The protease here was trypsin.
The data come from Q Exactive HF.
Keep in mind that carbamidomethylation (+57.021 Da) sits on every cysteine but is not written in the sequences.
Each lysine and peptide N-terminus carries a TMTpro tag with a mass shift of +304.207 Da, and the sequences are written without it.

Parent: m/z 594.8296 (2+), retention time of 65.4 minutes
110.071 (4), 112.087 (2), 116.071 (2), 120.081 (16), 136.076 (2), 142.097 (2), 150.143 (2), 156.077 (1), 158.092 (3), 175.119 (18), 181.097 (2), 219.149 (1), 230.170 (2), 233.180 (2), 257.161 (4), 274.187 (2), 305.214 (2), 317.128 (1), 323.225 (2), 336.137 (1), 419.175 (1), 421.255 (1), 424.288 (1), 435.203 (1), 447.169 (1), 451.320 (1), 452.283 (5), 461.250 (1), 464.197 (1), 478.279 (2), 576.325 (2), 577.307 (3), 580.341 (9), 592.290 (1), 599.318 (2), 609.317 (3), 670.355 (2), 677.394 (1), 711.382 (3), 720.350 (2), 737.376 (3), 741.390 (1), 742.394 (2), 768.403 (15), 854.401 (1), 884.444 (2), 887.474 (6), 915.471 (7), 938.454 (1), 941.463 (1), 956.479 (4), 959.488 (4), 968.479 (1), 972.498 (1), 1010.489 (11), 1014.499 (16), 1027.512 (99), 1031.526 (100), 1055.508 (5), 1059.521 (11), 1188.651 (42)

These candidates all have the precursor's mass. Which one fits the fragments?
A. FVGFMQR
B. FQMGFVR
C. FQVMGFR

Answer: B
Compare the matched b and y ions: 3 for A, 11 for B and 5 for C.

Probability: 0.99
Peak identities: {"1188.651": "precursor", "175.119": "y1", "120.081": "imm(F)", "768.403": "b4", "580.341": "b2", "915.471": "b5", "887.474": "a5", "452.283": "b1", "257.161": "y2-NH3", "737.376": "y6", "711.382": "b3", "158.092": "y1-NH3", "609.317": "y5", "305.214": "tag ion", "478.279": "y4", "112.087": "imm(R-NH3)", "274.187": "y2", "720.350": "y6-NH3", "424.288": "a1", "317.128": "int. QMG", "592.290": "y5-NH3", "464.197": "int. QMGF", "336.137": "int. MGF", "435.203": "int. MGFV", "461.250": "y4-NH3", "421.255": "y3"}